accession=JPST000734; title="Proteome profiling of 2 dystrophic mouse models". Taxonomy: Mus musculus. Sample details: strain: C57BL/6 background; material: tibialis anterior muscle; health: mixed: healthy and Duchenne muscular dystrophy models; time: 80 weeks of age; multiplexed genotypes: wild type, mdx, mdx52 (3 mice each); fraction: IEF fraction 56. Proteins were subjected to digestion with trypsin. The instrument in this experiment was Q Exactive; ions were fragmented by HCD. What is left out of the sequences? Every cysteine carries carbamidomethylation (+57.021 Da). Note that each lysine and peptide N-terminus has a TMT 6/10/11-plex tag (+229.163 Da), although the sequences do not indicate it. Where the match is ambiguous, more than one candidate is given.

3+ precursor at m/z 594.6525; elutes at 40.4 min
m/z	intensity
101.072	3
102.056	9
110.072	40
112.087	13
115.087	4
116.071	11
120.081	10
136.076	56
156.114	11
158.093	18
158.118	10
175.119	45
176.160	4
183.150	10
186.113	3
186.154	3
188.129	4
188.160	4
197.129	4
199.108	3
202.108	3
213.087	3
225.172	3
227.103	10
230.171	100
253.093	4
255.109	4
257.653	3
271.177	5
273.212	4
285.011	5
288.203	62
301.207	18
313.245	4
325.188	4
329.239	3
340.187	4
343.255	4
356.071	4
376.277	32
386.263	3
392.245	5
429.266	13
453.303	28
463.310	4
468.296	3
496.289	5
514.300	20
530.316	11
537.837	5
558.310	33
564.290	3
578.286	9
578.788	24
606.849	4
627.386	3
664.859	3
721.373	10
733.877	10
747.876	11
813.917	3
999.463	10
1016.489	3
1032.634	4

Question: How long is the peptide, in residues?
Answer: The peptide has 12 residues.

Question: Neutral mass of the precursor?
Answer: 1780.936 Da, calculated as (m/z − 1.00728) × 3.

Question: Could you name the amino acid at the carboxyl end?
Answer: Arginine (R).

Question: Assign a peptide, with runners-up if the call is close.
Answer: AQEYYDRIPELR
Estimated confidence: very high, 99%

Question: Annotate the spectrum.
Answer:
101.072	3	imm(Q)
102.056	9	imm(E)
110.072	40	unassigned
112.087	13	imm(R-NH3)
115.087	4	unassigned
116.071	11	unassigned
120.081	10	unassigned
136.076	56	imm(Y)
156.114	11	unassigned
158.093	18	y(1)-NH3
158.118	10	unassigned
175.119	45	y(1)
176.160	4	unassigned
183.150	10	unassigned
186.113	3	unassigned
186.154	3	unassigned
188.129	4	unassigned
188.160	4	unassigned
197.129	4	unassigned
199.108	3	int. PE-CO
202.108	3	unassigned
213.087	3	unassigned
225.172	3	unassigned
227.103	10	int. PE
230.171	100	tag ion
253.093	4	unassigned
255.109	4	unassigned
257.653	3	y(4)²⁺
271.177	5	y(2)-NH3
273.212	4	a(1)
285.011	5	unassigned
288.203	62	y(2)
301.207	18	b(1)
313.245	4	unassigned
325.188	4	unassigned
329.239	3	unassigned
340.187	4	int. IPE
343.255	4	unassigned
356.071	4	unassigned
376.277	32	unassigned
386.263	3	unassigned
392.245	5	y(6)²⁺
429.266	13	b(2)
453.303	28	unassigned
463.310	4	unassigned
468.296	3	unassigned
496.289	5	y(4)-H2O
514.300	20	y(4)
530.316	11	a(3)
537.837	5	unassigned
558.310	33	b(3)
564.290	3	unassigned
578.286	9	b(7)²⁺
578.788	24	unassigned
606.849	4	unassigned
627.386	3	y(5)
664.859	3	unassigned
721.373	10	b(4)
733.877	10	unassigned
747.876	11	b(10)²⁺
813.917	3	unassigned
999.463	10	b(6)
1016.489	3	unassigned
1032.634	4	unassigned